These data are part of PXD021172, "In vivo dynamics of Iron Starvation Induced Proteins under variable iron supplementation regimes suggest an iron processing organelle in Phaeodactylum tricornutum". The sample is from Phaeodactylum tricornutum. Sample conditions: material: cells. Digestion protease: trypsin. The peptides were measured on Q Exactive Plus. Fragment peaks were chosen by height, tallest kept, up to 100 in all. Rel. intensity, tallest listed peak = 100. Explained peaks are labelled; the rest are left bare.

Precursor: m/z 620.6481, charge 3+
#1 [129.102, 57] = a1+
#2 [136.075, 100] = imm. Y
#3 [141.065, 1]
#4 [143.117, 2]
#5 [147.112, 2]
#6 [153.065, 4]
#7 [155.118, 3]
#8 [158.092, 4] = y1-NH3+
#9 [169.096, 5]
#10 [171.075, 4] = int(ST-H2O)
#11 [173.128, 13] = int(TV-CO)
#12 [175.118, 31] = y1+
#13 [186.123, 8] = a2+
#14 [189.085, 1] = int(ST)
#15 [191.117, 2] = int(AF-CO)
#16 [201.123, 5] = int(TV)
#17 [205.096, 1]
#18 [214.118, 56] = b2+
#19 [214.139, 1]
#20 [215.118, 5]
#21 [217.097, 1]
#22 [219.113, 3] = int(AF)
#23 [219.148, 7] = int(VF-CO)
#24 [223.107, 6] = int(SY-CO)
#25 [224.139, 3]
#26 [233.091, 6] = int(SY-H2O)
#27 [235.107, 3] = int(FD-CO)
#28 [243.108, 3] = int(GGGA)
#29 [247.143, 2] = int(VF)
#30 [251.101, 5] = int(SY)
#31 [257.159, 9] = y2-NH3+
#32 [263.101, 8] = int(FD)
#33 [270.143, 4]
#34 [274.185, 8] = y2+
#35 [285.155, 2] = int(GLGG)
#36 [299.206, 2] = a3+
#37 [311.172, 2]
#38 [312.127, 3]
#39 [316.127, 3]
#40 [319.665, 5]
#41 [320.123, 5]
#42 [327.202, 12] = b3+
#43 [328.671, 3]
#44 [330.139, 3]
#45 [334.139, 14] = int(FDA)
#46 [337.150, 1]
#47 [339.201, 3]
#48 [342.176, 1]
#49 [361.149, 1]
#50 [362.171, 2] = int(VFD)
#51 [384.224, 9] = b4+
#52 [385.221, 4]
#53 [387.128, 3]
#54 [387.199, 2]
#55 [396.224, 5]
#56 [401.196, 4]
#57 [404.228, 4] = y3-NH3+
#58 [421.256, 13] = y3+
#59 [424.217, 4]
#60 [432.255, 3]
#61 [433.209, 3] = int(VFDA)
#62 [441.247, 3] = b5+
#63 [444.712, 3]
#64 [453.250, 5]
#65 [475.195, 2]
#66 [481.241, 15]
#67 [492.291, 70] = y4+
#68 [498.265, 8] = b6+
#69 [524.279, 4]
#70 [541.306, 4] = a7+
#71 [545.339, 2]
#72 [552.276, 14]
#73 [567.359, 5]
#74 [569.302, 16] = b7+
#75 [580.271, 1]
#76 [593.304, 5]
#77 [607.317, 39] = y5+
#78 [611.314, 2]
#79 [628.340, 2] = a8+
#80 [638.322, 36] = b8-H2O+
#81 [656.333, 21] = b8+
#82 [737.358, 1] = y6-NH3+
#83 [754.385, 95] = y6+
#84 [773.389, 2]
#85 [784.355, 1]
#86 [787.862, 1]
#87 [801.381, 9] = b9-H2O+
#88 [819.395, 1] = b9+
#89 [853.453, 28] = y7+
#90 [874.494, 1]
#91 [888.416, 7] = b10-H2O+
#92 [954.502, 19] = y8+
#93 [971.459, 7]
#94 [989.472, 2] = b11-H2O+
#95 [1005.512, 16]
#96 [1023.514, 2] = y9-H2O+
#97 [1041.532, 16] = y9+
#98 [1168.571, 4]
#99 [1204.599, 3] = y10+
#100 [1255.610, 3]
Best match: (cam)-VGLGGGASYSTVFDAFVR (prob. 70%); something unlisted (prob. 30%)
Neutral mass: 1858.922 Da